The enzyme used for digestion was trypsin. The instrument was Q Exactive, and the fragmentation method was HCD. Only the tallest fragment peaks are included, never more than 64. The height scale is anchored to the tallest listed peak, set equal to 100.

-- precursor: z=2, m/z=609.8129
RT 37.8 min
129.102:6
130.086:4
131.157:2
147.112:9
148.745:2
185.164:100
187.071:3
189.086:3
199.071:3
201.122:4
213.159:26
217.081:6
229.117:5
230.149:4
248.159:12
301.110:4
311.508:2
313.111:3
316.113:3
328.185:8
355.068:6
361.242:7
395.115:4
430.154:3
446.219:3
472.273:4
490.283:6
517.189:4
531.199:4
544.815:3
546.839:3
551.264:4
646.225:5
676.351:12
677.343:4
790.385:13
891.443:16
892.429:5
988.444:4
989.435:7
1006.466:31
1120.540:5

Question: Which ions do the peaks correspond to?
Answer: [(129.102, "y1-18"), (130.086, "y1-17"), (147.112, "y1"), (185.164, "a2"), (187.071, "internal GE"), (189.086, "internal DT-28"), (199.071, "internal DT-18"), (201.122, "internal LD-28"), (213.159, "b2"), (217.081, "internal DT"), (229.117, "internal LD"), (230.149, "y2-18"), (248.159, "y2"), (301.110, "internal NGE"), (316.113, "internal GEE"), (328.185, "b3"), (361.242, "y3"), (430.154, "internal NGEE"), (446.219, "y8(2+)"), (472.273, "y4-18"), (490.283, "y4"), (551.264, "y10-18(2+)"), (676.351, "y6"), (790.385, "y7"), (891.443, "y8"), (988.444, "y9-18"), (989.435, "y9-17"), (1006.466, "y9")]

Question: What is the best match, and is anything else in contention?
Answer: VLDTNGEEITK, secure, 99%

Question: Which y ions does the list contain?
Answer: y1, y2, y3, y4, y6, y7, y8 and y9.